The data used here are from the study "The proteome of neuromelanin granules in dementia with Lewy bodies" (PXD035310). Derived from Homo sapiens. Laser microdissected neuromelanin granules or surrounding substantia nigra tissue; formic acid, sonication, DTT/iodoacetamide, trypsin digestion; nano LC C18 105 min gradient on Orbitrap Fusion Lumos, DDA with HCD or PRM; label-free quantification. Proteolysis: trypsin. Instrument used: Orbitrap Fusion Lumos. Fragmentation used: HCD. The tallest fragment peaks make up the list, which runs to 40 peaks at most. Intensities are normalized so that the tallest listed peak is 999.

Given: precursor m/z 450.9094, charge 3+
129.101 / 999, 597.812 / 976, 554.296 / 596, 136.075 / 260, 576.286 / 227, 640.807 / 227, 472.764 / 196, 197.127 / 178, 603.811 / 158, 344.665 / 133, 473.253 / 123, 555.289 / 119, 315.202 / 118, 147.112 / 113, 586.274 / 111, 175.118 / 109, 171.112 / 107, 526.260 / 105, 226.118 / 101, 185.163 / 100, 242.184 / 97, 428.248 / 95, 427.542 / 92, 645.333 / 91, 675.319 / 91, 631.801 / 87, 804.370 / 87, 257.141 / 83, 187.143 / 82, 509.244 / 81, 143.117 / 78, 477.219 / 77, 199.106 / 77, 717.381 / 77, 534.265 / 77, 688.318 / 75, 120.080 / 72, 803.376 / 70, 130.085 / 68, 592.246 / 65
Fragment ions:
* 129.101 = a1
* 597.812 = y11++
* 554.296 = y10++
* 136.075 = imm. Y
* 472.764 = y9++
* 175.118 = y1
* 226.118 = b2-H2O
* 717.381 = y7
Best candidate: [Carbamidomethyl]-VSYARPSSASIR
Certainty: less likely
Not ruled out: none in contention
Measured neutral mass: 1349.706 Da